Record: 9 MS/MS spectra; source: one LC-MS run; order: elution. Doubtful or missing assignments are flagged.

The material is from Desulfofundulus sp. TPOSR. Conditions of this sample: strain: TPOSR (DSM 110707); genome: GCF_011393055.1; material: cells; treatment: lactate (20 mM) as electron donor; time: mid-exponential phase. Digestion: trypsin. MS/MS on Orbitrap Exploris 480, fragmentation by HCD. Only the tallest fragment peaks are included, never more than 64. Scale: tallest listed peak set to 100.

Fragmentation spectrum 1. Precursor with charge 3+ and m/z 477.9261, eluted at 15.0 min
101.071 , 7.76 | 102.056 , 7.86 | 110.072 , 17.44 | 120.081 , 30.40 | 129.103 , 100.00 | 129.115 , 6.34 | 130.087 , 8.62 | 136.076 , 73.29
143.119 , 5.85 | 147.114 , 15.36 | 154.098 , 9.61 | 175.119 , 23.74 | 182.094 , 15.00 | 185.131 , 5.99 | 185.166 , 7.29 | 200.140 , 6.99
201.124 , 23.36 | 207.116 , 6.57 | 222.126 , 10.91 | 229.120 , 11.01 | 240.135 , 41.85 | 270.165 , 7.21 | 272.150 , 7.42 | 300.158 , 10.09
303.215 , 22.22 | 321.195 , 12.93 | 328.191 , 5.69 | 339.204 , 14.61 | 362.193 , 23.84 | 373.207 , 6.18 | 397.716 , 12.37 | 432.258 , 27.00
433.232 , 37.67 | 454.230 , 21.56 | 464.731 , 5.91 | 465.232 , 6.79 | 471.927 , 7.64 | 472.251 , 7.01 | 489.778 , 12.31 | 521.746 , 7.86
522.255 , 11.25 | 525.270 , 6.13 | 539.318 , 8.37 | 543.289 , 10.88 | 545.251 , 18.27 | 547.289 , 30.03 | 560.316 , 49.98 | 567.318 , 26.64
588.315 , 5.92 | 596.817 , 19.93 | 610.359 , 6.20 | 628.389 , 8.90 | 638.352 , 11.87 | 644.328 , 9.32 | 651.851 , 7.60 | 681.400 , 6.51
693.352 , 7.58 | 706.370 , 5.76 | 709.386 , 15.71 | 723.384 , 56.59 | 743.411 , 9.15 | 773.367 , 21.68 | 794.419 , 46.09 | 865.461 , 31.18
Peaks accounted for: y1 +R (175.119); y2 +K (303.215); y3 +E (432.258); y4 +Q (560.316); y5 +Y (723.384); y5^2 (362.193); y6 +A (794.419); y6^2 (397.716); y7 +A (865.461); y7^2 (433.232); y8^2 +I (489.778); y9^2 +D (547.289); y10^2 +V (596.817); b2 +[Glu->pyro-Glu]-EK (240.135); b3 +V (339.204); b4 +D (454.230); b5 +I (567.318); b6 +A (638.352); b7 +A (709.386); y4-NH3 (543.289); y4-NH3^2 (272.150); y10-NH3^2 (588.315); b2-H2O (222.126); b3-H2O (321.195); a5 (539.318); a6 (610.359); a7 (681.400); p-H2O^3 (471.927); p-NH3^3 (472.251); int IA (185.131); int DI-CO (201.124); int DI (229.120); int DIA (300.158); immonium Q (101.071); immonium E (102.056); immonium R (129.115); immonium Y (136.076)
Ranked matches:
1) [Glu->pyro-Glu]-EKVDIAAYQEKR, probability 70%
2) something else, probability 30%

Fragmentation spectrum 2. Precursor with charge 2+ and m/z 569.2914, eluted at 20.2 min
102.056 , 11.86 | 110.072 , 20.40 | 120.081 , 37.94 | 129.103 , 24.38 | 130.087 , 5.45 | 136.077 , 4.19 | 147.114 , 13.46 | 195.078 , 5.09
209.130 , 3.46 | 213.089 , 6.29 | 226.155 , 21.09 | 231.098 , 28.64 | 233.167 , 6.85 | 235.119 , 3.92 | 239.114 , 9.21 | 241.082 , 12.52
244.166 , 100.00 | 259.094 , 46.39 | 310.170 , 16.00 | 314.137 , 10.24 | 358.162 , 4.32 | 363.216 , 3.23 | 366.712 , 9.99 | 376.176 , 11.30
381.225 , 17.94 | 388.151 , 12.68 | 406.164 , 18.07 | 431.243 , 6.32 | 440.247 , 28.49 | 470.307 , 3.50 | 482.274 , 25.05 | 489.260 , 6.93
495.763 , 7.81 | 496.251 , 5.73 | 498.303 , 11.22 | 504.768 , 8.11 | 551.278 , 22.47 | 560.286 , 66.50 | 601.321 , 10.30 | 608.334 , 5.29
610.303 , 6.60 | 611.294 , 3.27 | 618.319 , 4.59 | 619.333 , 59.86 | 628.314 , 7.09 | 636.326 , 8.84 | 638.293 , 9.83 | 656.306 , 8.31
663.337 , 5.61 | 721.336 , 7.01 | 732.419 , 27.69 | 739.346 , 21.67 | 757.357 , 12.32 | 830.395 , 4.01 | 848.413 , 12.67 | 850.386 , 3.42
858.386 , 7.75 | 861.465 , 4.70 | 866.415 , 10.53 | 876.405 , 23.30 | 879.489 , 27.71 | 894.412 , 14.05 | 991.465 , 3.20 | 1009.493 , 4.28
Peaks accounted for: y1 +K (147.114); y2 +P (244.166); y3 +H (381.225); y4 +T (482.274); y5 +H (619.333); y5^2 (310.170); y6 +L (732.419); y6^2 (366.712); y7 +F (879.489); y7^2 (440.247); y8^2 +E (504.768); b2 +EE (259.094); b3 +F (406.164); b5 +LH (656.306); b6 +T (757.357); b7 +H (894.412); b8 +P (991.465); y1-H2O (129.103); y1-NH3 (130.087); y2-H2O (226.155); y3-H2O (363.216); y5-H2O (601.321); y7-H2O^2 (431.243); y8-H2O^2 (495.763); y8-NH3^2 (496.251); b2-H2O (241.082); b3-H2O (388.151); b5-H2O (638.293); b6-H2O (739.346); b7-H2O (876.405); a1 (102.056); a2 (231.098); a5 (628.314); a7 (866.415); p-H2O^2 (560.286); int HP (235.119); int HT (239.114); int HTH-H2O (358.162); int HTH (376.176); int LHTH (489.260); immonium H (110.072); immonium F (120.081)
Ranked matches:
1) EEFLHTHPK, probability 99%

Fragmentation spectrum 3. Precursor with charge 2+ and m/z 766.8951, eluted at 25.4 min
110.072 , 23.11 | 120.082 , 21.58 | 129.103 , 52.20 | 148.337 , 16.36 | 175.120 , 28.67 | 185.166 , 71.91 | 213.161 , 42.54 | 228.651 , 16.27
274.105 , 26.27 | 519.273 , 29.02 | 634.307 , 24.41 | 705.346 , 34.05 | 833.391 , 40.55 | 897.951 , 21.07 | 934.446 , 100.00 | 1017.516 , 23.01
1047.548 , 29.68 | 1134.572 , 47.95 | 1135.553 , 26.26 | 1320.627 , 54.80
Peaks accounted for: y1 +R (175.120); y5 (519.273); y8 +QAN[Deamidated] (833.391); y9 +T (934.446); y11 +SI (1134.572); y13 +GE (1320.627); b2 +LV (213.161); a2 (185.166); int GES (274.105)
Ranked matches:
1) LVGESITQAN[Deamidated]AAAMR, probability 98%

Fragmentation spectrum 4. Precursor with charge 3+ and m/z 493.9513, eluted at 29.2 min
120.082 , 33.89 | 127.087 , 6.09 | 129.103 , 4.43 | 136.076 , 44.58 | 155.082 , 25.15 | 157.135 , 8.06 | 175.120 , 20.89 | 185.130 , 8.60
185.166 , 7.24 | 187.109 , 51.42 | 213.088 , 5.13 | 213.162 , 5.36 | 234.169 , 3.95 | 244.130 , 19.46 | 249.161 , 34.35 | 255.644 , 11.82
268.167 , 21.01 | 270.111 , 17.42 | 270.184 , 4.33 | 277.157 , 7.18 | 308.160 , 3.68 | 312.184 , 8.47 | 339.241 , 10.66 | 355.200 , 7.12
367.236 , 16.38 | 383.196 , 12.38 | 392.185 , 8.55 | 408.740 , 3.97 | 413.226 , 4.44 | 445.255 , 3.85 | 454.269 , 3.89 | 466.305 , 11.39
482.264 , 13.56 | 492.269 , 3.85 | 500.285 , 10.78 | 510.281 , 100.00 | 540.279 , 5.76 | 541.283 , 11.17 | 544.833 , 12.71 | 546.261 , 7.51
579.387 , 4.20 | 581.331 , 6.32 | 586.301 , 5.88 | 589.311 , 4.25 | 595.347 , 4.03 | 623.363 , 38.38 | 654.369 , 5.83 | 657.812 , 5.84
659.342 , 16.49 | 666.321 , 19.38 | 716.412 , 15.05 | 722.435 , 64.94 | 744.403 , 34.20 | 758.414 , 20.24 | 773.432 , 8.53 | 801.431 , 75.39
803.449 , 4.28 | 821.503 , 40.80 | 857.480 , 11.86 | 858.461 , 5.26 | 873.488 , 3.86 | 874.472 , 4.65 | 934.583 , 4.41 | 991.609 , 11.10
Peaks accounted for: y1 +R (175.120); y2 +H (312.184); y3 +T (413.226); y4 +P (510.281); y4^2 (255.644); y5 +L (623.363); y6 +V (722.435); y7 +V (821.503); y8 +L (934.583); y9 +G (991.609); y10^2 +P (544.833); b2 +LY (277.157); b3 +D (392.185); b5 +PG (546.261); b6 +L (659.342); b7 +V (758.414); b8 +V (857.480); y4-H2O (492.269); a2 (249.161); int PG-CO (127.087); int PG (155.082); int LV-CO (185.166); int DP (213.088); int LV (213.162); int PGL (268.167); int DPG (270.111); int GLV (270.184); int PGLV (367.236); int DPGL (383.196); int PGLVV (466.305); int PGLVVL (579.387); immonium Y (136.076)
Ranked matches:
1) LYDPGLVVLPTHR, probability 99%

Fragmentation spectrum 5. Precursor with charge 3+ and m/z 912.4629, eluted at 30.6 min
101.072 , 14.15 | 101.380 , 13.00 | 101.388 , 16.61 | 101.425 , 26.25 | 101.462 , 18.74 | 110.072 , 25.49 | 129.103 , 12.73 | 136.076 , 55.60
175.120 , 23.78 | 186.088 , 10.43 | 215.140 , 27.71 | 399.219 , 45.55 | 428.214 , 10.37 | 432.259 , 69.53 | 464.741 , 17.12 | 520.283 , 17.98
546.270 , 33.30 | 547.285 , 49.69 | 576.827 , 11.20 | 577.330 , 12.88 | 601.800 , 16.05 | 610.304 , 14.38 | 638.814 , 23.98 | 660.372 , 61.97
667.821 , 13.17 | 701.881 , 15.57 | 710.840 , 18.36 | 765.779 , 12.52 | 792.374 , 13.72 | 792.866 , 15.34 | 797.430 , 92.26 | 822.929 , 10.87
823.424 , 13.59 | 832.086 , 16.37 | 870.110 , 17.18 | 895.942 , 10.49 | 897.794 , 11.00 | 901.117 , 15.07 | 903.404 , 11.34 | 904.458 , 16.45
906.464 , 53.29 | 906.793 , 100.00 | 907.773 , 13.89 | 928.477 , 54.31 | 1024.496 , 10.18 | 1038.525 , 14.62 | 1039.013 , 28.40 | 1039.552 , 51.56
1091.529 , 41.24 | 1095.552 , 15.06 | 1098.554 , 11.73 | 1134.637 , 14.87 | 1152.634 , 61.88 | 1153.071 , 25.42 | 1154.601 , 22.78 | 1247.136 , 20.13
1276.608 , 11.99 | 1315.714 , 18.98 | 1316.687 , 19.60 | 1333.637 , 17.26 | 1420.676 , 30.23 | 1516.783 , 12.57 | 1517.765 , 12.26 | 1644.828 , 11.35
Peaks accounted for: y1 +R (175.120); y4 +GVT (432.259); y5 +D (547.285); y6 +L (660.372); y7 +H (797.430); y7^2 (399.219); y8 +M (928.477); y8^2 (464.741); y9 +Y (1091.529); y9^2 (546.270); y10^2 +Q (610.304); y11 +G (1276.608); y11^2 (638.814); y12 +G (1333.637); y13 +S (1420.676); y13^2 (710.840); y14^2 +Y (792.374); y20^2 (1154.601); y22^2 +GQ (1247.136); b4 (428.214); b9 (1039.552); b9^2 (520.283); b10 +I (1152.634); b10^2 (576.827); b11 +Y (1315.714); b12^2 +S (701.881); b14 +GG (1516.783); b15 +Q (1644.828); b15^2 (822.929); b16^2 +Y (904.458); b18^2 +MH (1038.525); y10-NH3^2 (601.800); b10-H2O (1134.637); b16-NH3^2 (895.942); a2 (215.140); p-H2O^3 (906.464); p-NH3^3 (906.793); int GQ (186.088); immonium Q (101.072); immonium H (110.072); immonium Y (136.076); b10^2 isotope (577.330); b15^2 isotope (823.424)
Ranked matches:
1) ELGQLNRVEIYSGGQYMHLDGVTR, probability 75%
2) something else, probability 25%

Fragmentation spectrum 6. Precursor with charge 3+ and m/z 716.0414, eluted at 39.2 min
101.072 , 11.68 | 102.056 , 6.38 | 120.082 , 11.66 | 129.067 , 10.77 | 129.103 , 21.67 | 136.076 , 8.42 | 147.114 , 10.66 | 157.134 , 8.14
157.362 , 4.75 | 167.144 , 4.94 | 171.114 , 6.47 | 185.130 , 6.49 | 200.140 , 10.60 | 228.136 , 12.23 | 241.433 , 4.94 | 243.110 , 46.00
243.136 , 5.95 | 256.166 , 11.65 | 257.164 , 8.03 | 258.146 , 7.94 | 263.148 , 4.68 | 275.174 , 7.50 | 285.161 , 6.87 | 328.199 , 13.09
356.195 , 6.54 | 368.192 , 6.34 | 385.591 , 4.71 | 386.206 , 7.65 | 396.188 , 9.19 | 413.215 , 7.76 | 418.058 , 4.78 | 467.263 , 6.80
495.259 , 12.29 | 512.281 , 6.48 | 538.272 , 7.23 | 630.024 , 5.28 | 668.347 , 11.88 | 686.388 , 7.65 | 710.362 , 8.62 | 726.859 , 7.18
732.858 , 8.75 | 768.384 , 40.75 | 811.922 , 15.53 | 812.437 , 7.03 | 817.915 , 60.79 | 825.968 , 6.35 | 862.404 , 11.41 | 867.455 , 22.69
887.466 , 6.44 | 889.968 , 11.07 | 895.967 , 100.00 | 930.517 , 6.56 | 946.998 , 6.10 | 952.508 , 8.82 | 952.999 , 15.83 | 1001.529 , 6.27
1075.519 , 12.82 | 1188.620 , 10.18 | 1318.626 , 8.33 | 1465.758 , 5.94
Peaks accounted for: nothing assigned
Ranked matches: no reliable match

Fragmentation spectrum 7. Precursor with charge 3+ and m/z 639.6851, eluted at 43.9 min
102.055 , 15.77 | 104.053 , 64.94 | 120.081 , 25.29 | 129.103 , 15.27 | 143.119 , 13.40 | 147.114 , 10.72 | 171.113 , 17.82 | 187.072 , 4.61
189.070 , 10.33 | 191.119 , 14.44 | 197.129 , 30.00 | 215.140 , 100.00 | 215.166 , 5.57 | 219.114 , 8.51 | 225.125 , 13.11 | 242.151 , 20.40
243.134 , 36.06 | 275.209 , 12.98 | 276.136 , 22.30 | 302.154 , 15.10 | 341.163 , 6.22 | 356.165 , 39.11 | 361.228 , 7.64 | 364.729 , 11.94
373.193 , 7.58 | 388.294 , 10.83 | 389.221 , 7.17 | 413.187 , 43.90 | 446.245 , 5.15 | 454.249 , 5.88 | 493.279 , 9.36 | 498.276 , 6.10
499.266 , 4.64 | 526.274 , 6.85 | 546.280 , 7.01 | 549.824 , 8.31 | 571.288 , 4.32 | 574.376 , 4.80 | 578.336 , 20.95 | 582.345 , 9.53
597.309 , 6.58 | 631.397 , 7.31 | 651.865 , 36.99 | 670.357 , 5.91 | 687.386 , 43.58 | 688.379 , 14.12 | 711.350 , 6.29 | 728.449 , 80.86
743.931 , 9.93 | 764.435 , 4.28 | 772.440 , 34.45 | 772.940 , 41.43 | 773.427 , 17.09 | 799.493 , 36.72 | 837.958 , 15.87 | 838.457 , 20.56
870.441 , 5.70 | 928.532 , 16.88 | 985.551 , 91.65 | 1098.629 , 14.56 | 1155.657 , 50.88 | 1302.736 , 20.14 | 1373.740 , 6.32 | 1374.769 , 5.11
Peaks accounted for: y1 +K (147.114); y2 +K (275.209); y3 +L (388.294); y4 +W (574.376); y5 +G (631.397); y6 +P (728.449); y6^2 (364.729); y7 +A (799.493); y8 +E (928.532); y9 +G (985.551); y9^2 (493.279); y10 +L (1098.629); y10^2 (549.824); y11 +G (1155.657); y11^2 (578.336); y12 +F (1302.736); y12^2 (651.865); y13^2 +A (687.386); y14^2 +L (743.931); y15^2 +G (772.440); y16^2 +M (837.958); b2 +EL (243.134); y1-H2O (129.103); b2-H2O (225.125); b3-H2O (356.165); b4-H2O (413.187); b5-H2O (526.274); b6-H2O (597.309); a1 (102.055); a2 (215.140); int GL-CO (143.119); int GL (171.113); int GE (187.072); int MG (189.070); int AF-CO (191.119); int AF (219.114); int GLA (242.151); int AFG (276.136); int LMG (302.154); int PGW (341.163); int MGLA (373.193); int GLAF (389.221); int PGWL (454.249); int PGWLK (582.345); immonium M (104.053); immonium F (120.081); y15^2 isotope (772.940); y16^2 isotope (838.457)
Ranked matches:
1) ELMGLAFGLGEAPGWLKK, probability 99%

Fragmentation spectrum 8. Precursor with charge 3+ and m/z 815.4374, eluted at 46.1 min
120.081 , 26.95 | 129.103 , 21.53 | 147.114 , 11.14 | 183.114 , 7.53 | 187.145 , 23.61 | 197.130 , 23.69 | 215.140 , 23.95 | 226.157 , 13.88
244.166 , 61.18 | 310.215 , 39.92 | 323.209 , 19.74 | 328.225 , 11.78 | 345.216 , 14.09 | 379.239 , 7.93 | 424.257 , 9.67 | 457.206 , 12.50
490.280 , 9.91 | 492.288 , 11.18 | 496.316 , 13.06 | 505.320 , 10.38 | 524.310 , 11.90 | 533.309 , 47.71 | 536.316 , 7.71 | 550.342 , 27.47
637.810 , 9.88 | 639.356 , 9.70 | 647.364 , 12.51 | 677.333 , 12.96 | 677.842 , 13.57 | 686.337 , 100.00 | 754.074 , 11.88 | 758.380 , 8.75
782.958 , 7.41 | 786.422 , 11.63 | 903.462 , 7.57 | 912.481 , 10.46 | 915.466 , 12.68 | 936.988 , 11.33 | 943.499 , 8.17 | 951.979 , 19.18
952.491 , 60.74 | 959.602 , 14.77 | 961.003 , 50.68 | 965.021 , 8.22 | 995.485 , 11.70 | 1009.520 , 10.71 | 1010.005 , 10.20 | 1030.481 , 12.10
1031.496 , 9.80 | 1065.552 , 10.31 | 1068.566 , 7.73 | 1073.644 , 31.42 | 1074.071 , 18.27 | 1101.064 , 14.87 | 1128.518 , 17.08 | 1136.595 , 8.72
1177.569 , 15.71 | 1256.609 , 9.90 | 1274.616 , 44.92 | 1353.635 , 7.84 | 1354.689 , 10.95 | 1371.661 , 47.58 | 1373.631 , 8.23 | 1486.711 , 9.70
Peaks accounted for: y1 +K (147.114); y2 +P (244.166); y3 +T (345.216); y4 +F (492.288); y5 +F (639.356); y6 +F (786.422); y7 +E (915.466); y8 +D (1030.481); y9 +F (1177.569); y10 +P (1274.616); y10^2 (637.810); y11 +P (1371.661); y11^2 (686.337); y15^2 (912.481); y16^2 +P (961.003); y17^2 +N[Ammonia-loss] (1009.520); b2 +IT (215.140); b3 +L (328.225); b5 +VN[Ammonia-loss] (524.310); b9 (959.602); b10 +N (1073.644); b19^2 (1101.064); y1-H2O (129.103); y2-H2O (226.157); y10-H2O (1256.609); y11-H2O (1353.635); y11-H2O^2 (677.333); y15-H2O^2 (903.462); y16-H2O^2 (951.979); y16-NH3^2 (952.491); b2-H2O (197.130); b3-H2O (310.215); a2 (187.145); a5 (496.316); int PPK (323.209); int PPKIN (550.342); immonium F (120.081)
Ranked matches:
1) ITLVN[Ammonia-loss]PPKINPPFDEFFFTPK, probability 75%
2) something else, probability 25%

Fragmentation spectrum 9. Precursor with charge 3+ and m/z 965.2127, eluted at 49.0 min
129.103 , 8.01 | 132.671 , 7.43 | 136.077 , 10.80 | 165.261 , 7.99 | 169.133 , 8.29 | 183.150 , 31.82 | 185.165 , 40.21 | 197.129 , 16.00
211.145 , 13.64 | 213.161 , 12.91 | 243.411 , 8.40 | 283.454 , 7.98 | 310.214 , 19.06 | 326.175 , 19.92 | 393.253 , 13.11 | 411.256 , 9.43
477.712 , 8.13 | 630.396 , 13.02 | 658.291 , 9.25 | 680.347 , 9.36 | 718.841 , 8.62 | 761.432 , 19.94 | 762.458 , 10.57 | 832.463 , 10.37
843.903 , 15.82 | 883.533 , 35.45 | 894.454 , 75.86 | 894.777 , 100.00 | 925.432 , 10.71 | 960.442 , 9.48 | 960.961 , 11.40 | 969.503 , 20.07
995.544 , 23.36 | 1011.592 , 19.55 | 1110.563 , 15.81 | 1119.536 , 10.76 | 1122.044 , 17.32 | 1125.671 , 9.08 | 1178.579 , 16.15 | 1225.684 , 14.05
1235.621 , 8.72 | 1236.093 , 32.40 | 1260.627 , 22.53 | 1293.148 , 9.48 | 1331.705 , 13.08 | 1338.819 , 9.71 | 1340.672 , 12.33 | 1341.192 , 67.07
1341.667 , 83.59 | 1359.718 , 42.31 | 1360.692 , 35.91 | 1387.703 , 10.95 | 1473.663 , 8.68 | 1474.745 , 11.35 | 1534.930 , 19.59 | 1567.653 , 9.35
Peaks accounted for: y8 (883.533); y9 +Q (1011.592); y12 +LTI (1338.819); y14 +PV (1534.930); b8 (969.503); b10 +YQ (1260.627); b11 +V (1359.718); b11^2 (680.347); y1-H2O (129.103); b11-H2O (1341.667); a11 (1331.705); int PVL (310.214); immonium Y (136.077)
Ranked matches:
1) NIDRELLDYQVPVLTIQPLVE[Methyl]NAVK, probability 35%
2) something else, probability 65%